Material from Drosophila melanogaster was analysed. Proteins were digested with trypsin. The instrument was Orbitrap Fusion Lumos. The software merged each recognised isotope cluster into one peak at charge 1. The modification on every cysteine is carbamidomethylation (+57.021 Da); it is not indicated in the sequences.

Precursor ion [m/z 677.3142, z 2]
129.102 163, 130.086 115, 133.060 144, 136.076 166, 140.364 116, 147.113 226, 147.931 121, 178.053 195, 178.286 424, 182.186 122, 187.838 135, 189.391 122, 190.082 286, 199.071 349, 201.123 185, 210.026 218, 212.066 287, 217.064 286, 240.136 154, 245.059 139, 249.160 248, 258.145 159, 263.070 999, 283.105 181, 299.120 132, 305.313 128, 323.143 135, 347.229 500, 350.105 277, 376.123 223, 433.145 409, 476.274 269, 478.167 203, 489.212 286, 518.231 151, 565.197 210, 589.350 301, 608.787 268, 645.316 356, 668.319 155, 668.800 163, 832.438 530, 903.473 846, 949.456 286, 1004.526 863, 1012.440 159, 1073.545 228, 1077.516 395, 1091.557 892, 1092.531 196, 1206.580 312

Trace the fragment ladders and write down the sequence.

The precursor at m/z 677.3142 with charge 2+ has a neutral mass of 1352.614 Da.

y fragments, read from the C-terminus, starting with one water and one proton (19.018):
y1 147.113: +128.095 = K
y3 347.229: +200.116 = a gap that fits L/I + S, or T + V (order open)
y4 476.274: +129.045 = E
y5 589.350: +113.076 = L/I
y7 832.438: +243.088 = a gap that fits D + Q, or E + N, or G + W (order open)
y8 903.473: +71.035 = A
y9 1004.526: +101.053 = T
y10 1091.557: +87.031 = S
y11 1206.580: +115.023 = D
How far from the last y ion to MH+? 147.04 = M(+15.99)

b ladder as read from the N-terminus, with a proton (1.007) as the base:
b2 263.070: +262.063 = a gap that fits D + M(+15.99), or M + M (order open)
b3 350.105: +87.035 = S

That gives M[Oxidation]DSTA{243.088}LE{200.116}K; these steps do not settle the rest. L stands for leucine or isoleucine, which have the same mass.

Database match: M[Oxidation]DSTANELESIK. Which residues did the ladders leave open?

NE weighs 243.086, for the gap of 243.088.
SI weighs 200.116, for the gap of 200.116.
Its calculated mass is 1352.613 Da, and the precursor gives 1352.614.

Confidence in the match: 99%
Ion assignments: 263.070 (b2); 1091.557 (y10); 1004.526 (y9); 903.473 (y8); 832.438 (y7); 347.229 (y3); 433.145 (b4-H2O); 645.316 (precursor-CH4SO++); 199.071 (b2-CH4SO); 1206.580 (y11); 589.350 (y5); 350.105 (b3); 476.274 (y4); 1073.545 (y10-H2O); 147.113 (y1); 201.123 (internal-SI); 129.102 (y1-H2O); 668.800 (precursor-NH3++); 668.319 (precursor-H2O++); 245.059 (b2-H2O); 130.086 (y1-NH3)